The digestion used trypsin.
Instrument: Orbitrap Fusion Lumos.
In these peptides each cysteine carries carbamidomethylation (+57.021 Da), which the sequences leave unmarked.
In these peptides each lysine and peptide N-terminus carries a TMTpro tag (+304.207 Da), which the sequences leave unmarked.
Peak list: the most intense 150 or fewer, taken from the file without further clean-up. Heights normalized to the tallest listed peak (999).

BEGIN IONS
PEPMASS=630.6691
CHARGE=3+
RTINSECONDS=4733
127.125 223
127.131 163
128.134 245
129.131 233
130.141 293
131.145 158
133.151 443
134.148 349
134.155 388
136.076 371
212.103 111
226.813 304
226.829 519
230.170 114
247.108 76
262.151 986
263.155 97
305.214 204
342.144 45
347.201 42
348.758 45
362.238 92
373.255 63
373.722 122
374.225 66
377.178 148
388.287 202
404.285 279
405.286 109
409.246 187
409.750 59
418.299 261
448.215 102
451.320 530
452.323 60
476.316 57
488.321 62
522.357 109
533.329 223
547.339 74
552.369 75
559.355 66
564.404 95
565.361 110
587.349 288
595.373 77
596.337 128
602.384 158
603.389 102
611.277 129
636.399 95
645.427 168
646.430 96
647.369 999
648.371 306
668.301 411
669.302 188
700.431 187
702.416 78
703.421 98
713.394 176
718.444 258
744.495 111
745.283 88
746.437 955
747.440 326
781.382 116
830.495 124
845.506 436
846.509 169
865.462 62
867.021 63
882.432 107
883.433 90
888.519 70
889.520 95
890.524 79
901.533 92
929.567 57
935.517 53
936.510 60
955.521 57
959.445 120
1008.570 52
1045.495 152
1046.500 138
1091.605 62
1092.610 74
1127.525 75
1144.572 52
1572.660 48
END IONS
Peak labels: {"262.151": "y2 +SR", "377.178": "y3 +N[+0.9840]", "448.215": "y4 +A", "611.277": "y5 +Y", "668.301": "y6 +G", "781.382": "y7 +L", "882.432": "y8 +T", "1045.495": "y9 +Y", "1144.572": "y10 +V", "418.299": "b1 +L", "533.329": "b2 +D", "647.369": "b3 +N", "746.437": "b4 +V", "845.506": "b5 +V", "1008.570": "b6 +Y", "1091.605": "b7-H2O", "718.444": "a4", "136.076": "Imm-Y", "305.214": "tag ion", "127.125": "tag reporter", "127.131": "tag reporter", "128.134": "tag reporter", "129.131": "tag reporter", "130.141": "tag reporter", "131.145": "tag reporter", "133.151": "tag reporter", "134.148": "tag reporter", "134.155": "tag reporter", "263.155": "y2 13C", "648.371": "b3 13C", "669.302": "y6 13C", "747.440": "b4 13C", "846.509": "b5 13C", "883.433": "y8 13C", "1046.500": "y9 13C", "1092.610": "b7-H2O 13C"}
Matches:
- LDNVVYTLGYAN[+0.9840]SR [0.99]
Chemical formula: C78[13C]7H133N19[15N]2O27 | Mass error: -0.0 ppm | Intensity explained: 60% | Cleavages seen: 12 of 13 | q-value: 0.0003 | Protein match: Small ribosomal subunit protein uS4A (rpsD1, Q6MJ35) | Position in protein: 100-113 | Protein's organism: Bdellovibrio bacteriovorus